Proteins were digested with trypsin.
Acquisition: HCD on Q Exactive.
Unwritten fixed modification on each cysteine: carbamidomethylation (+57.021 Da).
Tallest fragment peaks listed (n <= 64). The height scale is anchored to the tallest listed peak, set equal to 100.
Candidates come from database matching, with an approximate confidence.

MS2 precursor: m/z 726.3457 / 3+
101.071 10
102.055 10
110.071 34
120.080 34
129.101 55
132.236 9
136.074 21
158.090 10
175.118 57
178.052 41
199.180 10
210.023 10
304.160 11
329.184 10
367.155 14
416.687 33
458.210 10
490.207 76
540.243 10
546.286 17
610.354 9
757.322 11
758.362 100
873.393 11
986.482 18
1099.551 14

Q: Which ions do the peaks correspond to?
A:
y1 +R	175.118
y2 +E	304.160
y4 +LE	546.286
y6 +PD	758.362
y7 +D	873.393
y8 +L	986.482
y9 +I	1099.551
b5²⁺	367.155
b6²⁺ +V	416.687
b7²⁺ +M[+15.9949]	490.207
y1-NH3	158.090
imm. E	102.055
imm. H	110.071
imm. Y	136.074

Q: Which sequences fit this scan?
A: M[+15.9949]RHYEVM[+15.9949]VILDPDLEER (99%)

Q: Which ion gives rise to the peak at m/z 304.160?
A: m/z 304.160, ion y2, the last 2 residues (ER), charge 1+.

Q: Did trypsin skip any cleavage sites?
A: The sequence shows 1: after R2.

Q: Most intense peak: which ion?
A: The signal at m/z 758.362 is annotated y6: the last 6 residues (PDLEER), charge 1+.